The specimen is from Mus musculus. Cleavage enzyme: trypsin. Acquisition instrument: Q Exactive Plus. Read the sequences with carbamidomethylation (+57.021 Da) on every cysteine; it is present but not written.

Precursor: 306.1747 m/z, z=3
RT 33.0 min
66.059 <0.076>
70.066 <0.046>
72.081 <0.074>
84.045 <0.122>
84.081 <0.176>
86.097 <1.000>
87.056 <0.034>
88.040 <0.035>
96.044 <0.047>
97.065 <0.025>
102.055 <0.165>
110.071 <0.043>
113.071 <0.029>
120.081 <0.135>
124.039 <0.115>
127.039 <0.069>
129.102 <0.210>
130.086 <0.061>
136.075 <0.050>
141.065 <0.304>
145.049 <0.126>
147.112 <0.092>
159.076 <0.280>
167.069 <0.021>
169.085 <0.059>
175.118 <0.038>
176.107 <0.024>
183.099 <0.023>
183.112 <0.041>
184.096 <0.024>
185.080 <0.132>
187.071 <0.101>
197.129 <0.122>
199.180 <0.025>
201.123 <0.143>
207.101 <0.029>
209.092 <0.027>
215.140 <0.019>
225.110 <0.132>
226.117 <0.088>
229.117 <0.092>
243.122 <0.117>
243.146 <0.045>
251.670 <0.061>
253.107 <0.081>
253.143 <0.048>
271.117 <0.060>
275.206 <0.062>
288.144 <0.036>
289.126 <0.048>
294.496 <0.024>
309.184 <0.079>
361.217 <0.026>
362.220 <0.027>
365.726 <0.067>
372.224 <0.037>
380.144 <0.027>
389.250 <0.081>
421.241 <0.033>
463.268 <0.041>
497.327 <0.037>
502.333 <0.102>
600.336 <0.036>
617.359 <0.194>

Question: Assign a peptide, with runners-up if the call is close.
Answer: GELDLNKK
Confidence: 99%
Runners-up: n/a

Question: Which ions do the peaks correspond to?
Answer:
147.112: y1 +K
275.206: y2 +K
389.250: y3 +N
502.333: y4 +L
251.670: y4^2
617.359: y5 +D
309.184: y5^2
365.726: y6^2 +L
187.071: b2 +GE
129.102: y1-H2O
130.086: y1-NH3
372.224: y3-NH3
600.336: y5-NH3
421.241: y7-H2O^2
159.076: a2
84.045: E-H2O immonium
84.081: K-NH3 immonium
86.097: L/I immonium
87.056: N immonium
88.040: D immonium
102.055: E immonium

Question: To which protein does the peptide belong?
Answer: Ankyrin repeat and SAM domain-containing protein 3 (Anks3, Q9CZK6), residues 58 to 65.

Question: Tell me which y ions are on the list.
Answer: y1, y2, y3, y4, y5 and y6.

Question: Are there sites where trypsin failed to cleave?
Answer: 1, C-terminal to K7.

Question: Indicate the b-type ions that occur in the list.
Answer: b2.